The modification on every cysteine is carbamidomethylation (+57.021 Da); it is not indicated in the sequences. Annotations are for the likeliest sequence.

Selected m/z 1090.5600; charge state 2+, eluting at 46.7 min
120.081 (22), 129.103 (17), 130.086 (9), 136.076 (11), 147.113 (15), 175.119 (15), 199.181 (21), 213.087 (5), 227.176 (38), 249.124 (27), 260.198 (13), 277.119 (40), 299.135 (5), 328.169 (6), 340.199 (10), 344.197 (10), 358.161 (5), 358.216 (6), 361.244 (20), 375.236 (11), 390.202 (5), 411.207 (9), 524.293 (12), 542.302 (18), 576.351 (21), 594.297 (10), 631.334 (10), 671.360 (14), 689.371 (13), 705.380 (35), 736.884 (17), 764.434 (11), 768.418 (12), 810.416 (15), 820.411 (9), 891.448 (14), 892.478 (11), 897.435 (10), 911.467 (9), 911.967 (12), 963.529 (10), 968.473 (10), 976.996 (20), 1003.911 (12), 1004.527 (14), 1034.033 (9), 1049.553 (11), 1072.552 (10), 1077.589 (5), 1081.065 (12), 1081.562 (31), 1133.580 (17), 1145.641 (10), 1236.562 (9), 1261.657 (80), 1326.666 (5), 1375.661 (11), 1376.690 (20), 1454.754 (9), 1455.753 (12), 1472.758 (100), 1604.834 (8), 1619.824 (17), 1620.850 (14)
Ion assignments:
- y1 +K, 147.11
- y2 +L, 260.20
- y3 +T, 361.24
- y6 +ESQ, 705.38
- y7 +D, 820.41
- y8 +A, 891.45
- y9 +L, 1004.53
- y10 +E, 1133.58
- y11 +K, 1261.66
- y11^2+, 631.33
- y13 +PN, 1472.76
- y13^2+, 736.88
- y14 +F, 1619.82
- y14^2+, 810.42
- y16^2+ +TT, 911.47
- y17^2+ +M, 977.00
- b2 +IL, 227.18
- b3 +M, 358.22
- y1-H2O, 129.10
- y1-NH3, 130.09
- y13-H2O, 1454.75
- y13-NH3, 1455.75
- y17-NH3^2+, 968.47
- b5-H2O, 542.30
- b6-H2O, 689.37
- b12-H2O^2+, 671.36
- a2, 199.18
- parent-H2O^2+, 1081.07
- parent-NH3^2+, 1081.56
- int(TF), 249.12
- int(PNK), 340.20
- immonium F, 120.08
- y16^2+ 13C, 911.97
Best match: ILMTTFPNKELADESQTLK as its M+1 isotope
Confidence: highly likely
Alternative assignments: none
Mods: none; Intensity explained: 67%; Cleavages seen: 13 of 18; Source protein: NSFL1 cofactor p47 (NSFL1C, Q9UNZ2); Protein's organism: Homo sapiens

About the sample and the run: Organism(s): Homo sapiens. Dissociation method: HCD.